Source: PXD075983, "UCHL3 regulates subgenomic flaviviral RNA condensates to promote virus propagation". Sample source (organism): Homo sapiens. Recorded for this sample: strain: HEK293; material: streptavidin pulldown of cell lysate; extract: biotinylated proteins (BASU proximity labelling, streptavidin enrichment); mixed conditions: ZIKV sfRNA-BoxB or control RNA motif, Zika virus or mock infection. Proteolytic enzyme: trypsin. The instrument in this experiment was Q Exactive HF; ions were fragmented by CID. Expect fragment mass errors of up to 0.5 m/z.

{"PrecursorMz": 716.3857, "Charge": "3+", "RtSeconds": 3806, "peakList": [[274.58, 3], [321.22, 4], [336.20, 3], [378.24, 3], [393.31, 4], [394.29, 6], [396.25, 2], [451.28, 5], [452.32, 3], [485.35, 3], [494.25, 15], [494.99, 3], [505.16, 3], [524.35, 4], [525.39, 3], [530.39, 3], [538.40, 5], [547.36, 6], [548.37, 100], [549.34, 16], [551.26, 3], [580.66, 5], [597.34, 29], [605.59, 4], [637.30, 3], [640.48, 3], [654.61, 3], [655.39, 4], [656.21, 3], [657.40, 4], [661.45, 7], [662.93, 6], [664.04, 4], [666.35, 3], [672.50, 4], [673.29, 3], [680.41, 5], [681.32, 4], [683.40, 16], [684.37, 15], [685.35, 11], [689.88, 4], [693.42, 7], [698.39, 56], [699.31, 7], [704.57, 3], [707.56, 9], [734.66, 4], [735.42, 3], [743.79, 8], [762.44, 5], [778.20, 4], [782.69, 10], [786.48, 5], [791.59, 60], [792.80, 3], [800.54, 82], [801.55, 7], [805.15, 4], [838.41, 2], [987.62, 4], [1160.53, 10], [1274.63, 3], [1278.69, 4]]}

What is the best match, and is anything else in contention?
VNHEPEPAGGATPGATLPK(+304.21)
P(correct): 99%

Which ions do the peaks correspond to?
  451.28 y1
  494.25 y7++
  548.37 y2
  549.34 y2 isotope
  661.45 y3
  683.40 y18+++
  693.42 b15++
  743.79 b16++
  762.44 y4
  791.59 b17-H2O++
  800.54 b17++
  987.62 y7
  1160.53 b12

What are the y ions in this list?
y1, y2, y3, y4, y7 and y18.

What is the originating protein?
Myc box-dependent-interacting protein 1 (BIN1, O00499), residues 312 to 330.

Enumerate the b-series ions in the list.
b12, b15, b16 and b17.